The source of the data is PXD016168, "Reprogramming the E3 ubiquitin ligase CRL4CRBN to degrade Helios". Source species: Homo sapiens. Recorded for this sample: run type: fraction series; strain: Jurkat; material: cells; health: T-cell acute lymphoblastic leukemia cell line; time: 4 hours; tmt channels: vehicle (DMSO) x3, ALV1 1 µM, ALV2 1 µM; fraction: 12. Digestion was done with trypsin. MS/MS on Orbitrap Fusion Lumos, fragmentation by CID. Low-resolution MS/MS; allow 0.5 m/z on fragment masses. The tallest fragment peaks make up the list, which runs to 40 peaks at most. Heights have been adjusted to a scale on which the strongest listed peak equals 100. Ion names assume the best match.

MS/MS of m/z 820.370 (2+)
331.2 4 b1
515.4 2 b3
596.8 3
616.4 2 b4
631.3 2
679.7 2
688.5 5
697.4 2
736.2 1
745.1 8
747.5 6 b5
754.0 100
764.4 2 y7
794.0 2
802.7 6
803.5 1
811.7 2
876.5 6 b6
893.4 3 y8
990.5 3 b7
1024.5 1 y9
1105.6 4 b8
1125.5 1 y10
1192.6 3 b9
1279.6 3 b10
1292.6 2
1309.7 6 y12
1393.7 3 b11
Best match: (tmt)-TPSTMENDSSNLD
P(correct): 0.99
Elemental formula: C62[13C]4H107N16[15N]O29S; Matched intensity: 27%; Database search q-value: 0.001; From protein: Ubiquitin-associated protein 2-like (UBAP2L, Q14157); Position in protein: 291-303; Residues whose order the peaks leave open: P2-S3, L12-D13